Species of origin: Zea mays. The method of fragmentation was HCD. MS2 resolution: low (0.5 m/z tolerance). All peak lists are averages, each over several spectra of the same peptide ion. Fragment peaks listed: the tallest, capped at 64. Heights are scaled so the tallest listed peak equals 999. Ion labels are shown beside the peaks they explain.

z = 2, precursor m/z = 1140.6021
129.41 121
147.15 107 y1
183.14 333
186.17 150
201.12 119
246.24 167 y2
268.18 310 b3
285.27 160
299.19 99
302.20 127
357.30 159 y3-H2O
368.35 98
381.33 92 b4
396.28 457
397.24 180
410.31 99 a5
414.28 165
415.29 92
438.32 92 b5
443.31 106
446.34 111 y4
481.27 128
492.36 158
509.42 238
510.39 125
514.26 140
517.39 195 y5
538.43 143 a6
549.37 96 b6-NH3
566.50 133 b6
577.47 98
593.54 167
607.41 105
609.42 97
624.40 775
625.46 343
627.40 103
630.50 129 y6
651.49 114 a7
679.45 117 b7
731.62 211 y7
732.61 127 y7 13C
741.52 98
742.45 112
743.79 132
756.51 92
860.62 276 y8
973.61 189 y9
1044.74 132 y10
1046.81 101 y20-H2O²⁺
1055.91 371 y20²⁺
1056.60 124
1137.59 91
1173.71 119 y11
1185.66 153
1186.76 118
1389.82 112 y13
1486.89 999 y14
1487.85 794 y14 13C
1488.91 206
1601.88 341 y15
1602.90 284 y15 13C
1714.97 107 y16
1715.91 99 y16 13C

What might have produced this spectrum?
GLPLGQLDPSEEAIETLAAEVK
How sure: 99%
Other candidates: n/a

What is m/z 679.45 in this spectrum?
That's b7 at m/z 679.45, in other words the first 7 residues (GLPLGQL), charge 1+.

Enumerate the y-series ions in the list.
y1, y2, y4, y5, y6, y7, y8, y9, y10, y11, y13, y14, y15, y16 and y20.